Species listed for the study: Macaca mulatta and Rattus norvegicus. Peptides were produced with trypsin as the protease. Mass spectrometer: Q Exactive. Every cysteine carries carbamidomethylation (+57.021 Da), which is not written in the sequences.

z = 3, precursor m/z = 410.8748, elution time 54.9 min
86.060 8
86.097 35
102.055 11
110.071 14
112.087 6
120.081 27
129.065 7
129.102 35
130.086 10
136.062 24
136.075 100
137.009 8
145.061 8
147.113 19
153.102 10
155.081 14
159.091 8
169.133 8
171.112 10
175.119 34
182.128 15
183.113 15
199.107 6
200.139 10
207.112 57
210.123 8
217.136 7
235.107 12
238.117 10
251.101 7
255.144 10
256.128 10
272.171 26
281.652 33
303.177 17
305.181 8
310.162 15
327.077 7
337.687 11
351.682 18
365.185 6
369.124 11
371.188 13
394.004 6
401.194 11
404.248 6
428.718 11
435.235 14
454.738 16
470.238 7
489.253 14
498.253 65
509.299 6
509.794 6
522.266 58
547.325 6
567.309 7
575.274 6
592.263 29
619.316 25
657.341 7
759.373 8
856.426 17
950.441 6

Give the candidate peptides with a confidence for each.
TPGTPGTPSYPR
ID confidence: 99%

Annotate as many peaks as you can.
112.087 → imm. R-17
136.075 → imm. Y
171.112 → a2
175.119 → y1
199.107 → b2
238.117 → b3-18
255.144 → y2-17
256.128 → b3
272.171 → y2
310.162 → y5^2+
351.682 → y6-18^2+
428.718 → y8-18^2+
435.235 → y3
522.266 → y4
619.316 → y5
759.373 → y7-18
856.426 → y8-18